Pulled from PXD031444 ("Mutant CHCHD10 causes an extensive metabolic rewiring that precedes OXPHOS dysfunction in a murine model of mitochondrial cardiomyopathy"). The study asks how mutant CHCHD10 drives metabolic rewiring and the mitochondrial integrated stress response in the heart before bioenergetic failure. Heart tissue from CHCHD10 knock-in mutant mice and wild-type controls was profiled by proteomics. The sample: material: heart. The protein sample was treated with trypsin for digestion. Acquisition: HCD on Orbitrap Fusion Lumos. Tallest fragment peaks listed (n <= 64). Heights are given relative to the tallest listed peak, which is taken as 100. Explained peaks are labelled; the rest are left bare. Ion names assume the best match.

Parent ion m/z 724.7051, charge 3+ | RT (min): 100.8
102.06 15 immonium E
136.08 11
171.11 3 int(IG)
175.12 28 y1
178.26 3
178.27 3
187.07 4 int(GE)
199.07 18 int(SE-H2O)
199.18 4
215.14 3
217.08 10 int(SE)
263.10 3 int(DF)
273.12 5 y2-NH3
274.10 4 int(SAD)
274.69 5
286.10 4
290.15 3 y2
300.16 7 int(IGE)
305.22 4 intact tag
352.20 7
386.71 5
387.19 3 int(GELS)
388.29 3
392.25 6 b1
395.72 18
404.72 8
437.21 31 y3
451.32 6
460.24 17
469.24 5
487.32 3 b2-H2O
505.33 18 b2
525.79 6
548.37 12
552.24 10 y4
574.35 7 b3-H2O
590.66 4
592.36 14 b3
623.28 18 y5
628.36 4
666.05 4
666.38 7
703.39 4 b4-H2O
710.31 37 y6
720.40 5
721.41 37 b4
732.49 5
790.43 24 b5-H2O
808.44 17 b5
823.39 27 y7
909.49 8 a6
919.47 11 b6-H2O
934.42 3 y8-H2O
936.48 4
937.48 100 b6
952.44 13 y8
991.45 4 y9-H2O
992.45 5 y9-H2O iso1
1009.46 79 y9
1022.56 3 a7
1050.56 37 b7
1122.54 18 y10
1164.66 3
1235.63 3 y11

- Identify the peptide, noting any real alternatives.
  [TMTpro]-SLSESELIGELSADFDR - 0.99